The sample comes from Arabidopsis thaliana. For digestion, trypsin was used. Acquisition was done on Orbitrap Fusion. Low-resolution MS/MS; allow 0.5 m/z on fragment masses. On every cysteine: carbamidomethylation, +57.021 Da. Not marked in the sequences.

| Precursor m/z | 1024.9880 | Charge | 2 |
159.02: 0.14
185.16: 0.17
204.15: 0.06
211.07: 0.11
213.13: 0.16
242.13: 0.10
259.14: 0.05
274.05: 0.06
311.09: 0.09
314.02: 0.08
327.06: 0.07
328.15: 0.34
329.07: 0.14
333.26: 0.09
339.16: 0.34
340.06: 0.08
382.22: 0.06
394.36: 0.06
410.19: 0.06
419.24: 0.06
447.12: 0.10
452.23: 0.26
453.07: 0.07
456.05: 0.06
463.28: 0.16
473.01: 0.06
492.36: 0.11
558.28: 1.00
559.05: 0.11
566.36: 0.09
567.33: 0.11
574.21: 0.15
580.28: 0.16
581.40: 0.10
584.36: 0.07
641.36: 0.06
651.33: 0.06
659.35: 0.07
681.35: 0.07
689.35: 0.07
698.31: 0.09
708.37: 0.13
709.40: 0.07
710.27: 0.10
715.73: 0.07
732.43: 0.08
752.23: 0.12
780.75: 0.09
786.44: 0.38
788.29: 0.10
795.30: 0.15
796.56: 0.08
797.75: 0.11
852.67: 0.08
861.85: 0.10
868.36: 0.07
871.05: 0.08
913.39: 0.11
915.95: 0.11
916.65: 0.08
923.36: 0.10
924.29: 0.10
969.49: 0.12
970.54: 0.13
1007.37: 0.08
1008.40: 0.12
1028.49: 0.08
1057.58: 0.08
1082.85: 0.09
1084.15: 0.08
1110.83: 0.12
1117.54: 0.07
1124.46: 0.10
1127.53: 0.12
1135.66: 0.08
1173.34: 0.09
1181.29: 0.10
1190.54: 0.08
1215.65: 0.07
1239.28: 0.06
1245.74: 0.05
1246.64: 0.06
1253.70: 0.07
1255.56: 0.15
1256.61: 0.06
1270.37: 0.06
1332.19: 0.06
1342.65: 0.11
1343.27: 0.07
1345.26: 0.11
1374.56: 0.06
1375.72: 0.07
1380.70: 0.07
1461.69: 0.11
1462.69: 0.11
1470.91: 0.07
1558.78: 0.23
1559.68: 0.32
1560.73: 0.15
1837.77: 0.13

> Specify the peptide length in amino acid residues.
18 residues in total.

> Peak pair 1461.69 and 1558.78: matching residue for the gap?
Peak-to-peak difference 97.09; matches proline (P), residue mass 97.05.

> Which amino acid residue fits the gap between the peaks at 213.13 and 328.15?
The difference is 115.02, which corresponds to aspartate (D), residue mass 115.03.

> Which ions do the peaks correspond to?
698.31  y6
868.36  y8 +AV
969.49  y9 +T
1245.74  y11 +YI
1374.56  y12 +E
1461.69  y13 +S
1558.78  y14 +P
213.13  b2 +VL
328.15  b3 +D
681.35  y6-NH3
786.44  b7-H2O
185.16  a2
463.28  a4
1462.69  y13 iso1

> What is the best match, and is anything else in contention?
VLDYPSEYITAVDGTYDK
Confidence: secure, 99%

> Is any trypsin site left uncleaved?
None were missed.